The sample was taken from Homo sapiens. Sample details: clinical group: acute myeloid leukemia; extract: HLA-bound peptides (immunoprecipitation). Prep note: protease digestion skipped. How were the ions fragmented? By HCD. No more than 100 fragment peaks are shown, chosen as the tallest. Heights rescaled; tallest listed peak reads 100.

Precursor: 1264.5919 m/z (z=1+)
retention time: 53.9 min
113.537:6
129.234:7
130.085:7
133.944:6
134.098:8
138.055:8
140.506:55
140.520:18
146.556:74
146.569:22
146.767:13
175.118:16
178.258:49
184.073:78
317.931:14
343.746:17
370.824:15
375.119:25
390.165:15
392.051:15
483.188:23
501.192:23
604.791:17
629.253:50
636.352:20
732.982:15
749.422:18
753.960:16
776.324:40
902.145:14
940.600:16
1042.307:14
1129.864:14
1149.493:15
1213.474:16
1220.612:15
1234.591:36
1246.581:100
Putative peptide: (pyro)-QSSSQQFSGIGR (prob. 90%)
Modified residues: cyclisation to pyroglutamate on the N-terminus
Molecular formula: C52H81N17O20
Theoretical neutral mass: 1263.5844 Da
Cleavages seen: 4 of 11
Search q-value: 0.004
Source protein: Probable ATP-dependent RNA helicase DDX17 (DDX17, Q92841)
Protein positions: 673-684
Organism: Homo sapiens
Observed mass: 1263.585 Da
Peak labels: y(1) = 175.118; int SSSQ = 390.165; b(5) = 501.192; b(6) = 629.253; y(6) = 636.352; b(7) = 776.324; p-H2O = 1246.581